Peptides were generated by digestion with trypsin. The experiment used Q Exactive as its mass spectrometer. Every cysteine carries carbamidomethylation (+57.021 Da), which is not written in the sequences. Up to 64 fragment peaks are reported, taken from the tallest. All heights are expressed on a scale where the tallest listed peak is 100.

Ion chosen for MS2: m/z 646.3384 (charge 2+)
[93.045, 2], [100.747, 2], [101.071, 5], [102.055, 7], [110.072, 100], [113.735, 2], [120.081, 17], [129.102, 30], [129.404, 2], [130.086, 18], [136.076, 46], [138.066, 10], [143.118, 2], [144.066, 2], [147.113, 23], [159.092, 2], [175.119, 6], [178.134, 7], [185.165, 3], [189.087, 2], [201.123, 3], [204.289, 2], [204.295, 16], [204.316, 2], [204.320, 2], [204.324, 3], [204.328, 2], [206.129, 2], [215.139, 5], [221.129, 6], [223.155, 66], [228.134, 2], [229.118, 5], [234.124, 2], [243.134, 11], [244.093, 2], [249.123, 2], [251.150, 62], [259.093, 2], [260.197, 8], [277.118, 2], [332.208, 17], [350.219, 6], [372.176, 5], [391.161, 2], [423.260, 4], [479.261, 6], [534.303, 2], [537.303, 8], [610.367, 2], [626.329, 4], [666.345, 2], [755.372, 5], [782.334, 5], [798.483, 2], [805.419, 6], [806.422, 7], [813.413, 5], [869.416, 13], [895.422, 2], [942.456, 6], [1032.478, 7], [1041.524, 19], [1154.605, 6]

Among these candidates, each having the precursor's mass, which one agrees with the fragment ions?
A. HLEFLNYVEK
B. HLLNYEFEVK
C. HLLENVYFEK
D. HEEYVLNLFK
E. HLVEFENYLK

E, peptide HLVEFENYLK.

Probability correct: 99%
Ions assigned: imm E 102.055, imm H 110.072, imm F 120.081, y1-H2O 129.102, y1-NH3 130.086, imm Y 136.076, y1 147.113, internal VE-CO 201.123, a2 223.155, internal VE 229.118, internal EN 244.093, internal EF-CO 249.123, b2 251.150, y2 260.197, internal EF 277.118, b3-H2O 332.208, b3 350.219, internal FEN 391.161, y3 423.260, b4 479.261, y4 537.303, b5 626.329, y5 666.345, b6 755.372, y6 813.413, b7 869.416, y7 942.456, b8 1032.478, y8 1041.524, y9 1154.605